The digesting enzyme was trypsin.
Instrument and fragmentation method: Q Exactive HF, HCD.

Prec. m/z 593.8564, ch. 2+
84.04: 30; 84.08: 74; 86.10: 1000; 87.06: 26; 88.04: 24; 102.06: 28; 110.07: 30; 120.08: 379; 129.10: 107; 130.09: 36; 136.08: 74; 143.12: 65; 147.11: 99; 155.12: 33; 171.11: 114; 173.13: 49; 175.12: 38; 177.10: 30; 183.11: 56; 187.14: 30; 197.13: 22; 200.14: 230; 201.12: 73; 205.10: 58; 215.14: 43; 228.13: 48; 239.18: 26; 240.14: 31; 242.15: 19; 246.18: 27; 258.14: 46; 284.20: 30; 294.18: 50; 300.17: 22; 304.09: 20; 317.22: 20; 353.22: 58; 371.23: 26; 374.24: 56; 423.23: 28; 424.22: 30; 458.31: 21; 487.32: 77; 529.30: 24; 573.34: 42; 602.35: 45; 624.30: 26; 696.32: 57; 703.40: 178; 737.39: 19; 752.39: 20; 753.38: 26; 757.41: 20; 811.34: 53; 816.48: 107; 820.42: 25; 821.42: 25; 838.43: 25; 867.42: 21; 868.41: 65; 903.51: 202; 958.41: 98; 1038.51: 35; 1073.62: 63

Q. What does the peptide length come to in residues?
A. It contains 12 residues.

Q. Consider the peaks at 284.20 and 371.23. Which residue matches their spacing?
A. The gap is 87.03, which matches serine (S), residue mass 87.03.

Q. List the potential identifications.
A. LGLSLTDIGAVK (confident)

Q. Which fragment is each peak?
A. 147.11 y(1); 246.18 y(2); 317.22 y(3); 374.24 y(4); 487.32 y(5); 602.35 y(6); 703.40 y(7); 816.48 y(8); 903.51 y(9); 1073.62 y(11); 171.11 b(2); 284.20 b(3); 371.23 b(4); 129.10 y(1)-H2O; 130.09 y(1)-NH3; 353.22 b(4)-H2O; 143.12 a(2); 173.13 internal-LS-CO; 183.11 internal-LS-H2O; 187.14 internal-LT-CO; 197.13 internal-LT-H2O; 201.12 internal-LS; 215.14 internal-LT; 228.13 internal-GAV; 240.14 internal-GLS-H2O; 242.15 internal-IGA; 258.14 internal-GLS; 84.08 immonium K-NH3; 86.10 immonium L/I; 88.04 immonium D

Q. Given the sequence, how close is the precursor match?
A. m/z calculated: 593.8557. Resulting error: +1.1 ppm.

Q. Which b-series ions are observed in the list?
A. b2, b3 and b4.

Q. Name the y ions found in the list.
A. y1, y2, y3, y4, y5, y6, y7, y8, y9 and y11.